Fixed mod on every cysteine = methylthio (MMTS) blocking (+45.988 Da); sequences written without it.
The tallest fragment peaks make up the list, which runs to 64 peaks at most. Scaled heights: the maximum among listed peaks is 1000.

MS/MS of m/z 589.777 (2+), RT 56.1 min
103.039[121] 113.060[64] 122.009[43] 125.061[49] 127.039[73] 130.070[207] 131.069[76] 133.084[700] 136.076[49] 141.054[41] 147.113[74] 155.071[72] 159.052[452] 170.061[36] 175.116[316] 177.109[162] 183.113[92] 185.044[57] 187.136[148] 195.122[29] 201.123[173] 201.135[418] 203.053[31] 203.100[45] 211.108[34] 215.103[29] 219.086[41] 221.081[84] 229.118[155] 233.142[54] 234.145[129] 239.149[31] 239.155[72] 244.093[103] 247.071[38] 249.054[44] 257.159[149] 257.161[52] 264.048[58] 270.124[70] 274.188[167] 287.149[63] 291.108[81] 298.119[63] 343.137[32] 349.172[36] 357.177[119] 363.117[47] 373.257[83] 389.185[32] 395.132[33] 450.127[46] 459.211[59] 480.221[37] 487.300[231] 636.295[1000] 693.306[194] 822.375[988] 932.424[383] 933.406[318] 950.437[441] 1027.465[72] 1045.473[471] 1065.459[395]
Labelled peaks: 175.116 = y(1); 201.123 = a(2); 211.108 = b(2)-18; 229.118 = b(2); 244.093 = N[Deamidated]Q internal; 257.161 = y(2)-17; 264.048 = CN internal; 274.188 = y(2); 357.177 = b(3); 363.117 = CNV internal; 373.257 = y(3); 450.127 = WCN internal; 487.300 = y(4); 636.295 = y(5); 822.375 = y(6); 933.406 = y(7)-17; 950.437 = y(7); 1065.459 = y(8)
Proposed sequence: LN[Deamidated]QWCNVVR
ID confidence: 99%
Alternative assignments: none
Formula: C50H79N15O14S2 | Monoisotopic mass: 1177.5372 Da

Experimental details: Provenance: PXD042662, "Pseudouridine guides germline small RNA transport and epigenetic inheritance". The sample was sourced from Arabidopsis thaliana. Conditions of this sample: extract: anti-GFP immunoprecipitation. The protease here was trypsin. MS used: Orbitrap Exploris 480.